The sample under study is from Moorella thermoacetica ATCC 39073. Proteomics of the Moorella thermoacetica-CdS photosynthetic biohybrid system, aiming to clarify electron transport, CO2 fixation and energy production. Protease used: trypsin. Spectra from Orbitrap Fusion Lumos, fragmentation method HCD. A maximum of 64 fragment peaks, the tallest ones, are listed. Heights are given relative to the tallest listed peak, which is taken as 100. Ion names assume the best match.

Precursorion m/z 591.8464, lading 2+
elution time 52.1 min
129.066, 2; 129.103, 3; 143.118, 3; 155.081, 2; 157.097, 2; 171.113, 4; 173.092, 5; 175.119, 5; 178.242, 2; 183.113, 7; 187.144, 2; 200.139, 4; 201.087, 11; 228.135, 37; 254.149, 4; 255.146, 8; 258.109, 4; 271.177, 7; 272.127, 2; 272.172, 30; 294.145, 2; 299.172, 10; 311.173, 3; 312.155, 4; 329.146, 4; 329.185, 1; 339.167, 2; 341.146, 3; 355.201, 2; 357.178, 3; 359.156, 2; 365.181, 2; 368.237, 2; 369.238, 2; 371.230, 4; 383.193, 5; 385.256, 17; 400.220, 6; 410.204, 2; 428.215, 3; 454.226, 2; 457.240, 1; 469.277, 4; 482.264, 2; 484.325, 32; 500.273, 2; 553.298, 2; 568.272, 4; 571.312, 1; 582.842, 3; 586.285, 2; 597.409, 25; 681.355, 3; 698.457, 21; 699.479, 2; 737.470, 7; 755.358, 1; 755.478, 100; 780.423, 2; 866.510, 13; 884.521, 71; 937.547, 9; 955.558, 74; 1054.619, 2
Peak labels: y1+ +R (175.12); y2+ +P (272.17); y3+ +I (385.26); y4+ +V (484.33); y5+ +I (597.41); y6+ +T (698.46); y7+ +G (755.48); y8+ +E (884.52); y9+ +A (955.56); y10+ +V (1054.62); b2+ +AG (129.07); b3+ +V (228.14); b4+ +A (299.17); b5+ +E (428.22); b7+ +GT (586.29); y2-NH3+ (255.15); y7-H2O+ (737.47); y7-H2O++ (369.24); y8-H2O+ (866.51); y9-H2O+ (937.55); y9-H2O++ (469.28); b5-H2O+ (410.20); b7-H2O+ (568.27); b8-H2O+ (681.36); b9-H2O+ (780.42); a3+ (200.14); a4+ (271.18); a5+ (400.22); prec-H2O++ (582.84); GV-CO internal (129.10); VA-CO internal (143.12); GV internal (157.10); VA internal (171.11); AE-CO internal (173.09); AE internal (201.09); AEG internal (258.11); GVAE internal (357.18); AEGT internal (359.16); GTIV internal (371.23)
Candidate: AGVAEGTIVIPR
Match confidence: near certain
Formula: C52H91N15O16
Monoisotopic mass: 1181.6768 Da
Precursor error: +1.2 ppm
Share of listed intensity explained: 90%
Cleavages seen: 10 of 11
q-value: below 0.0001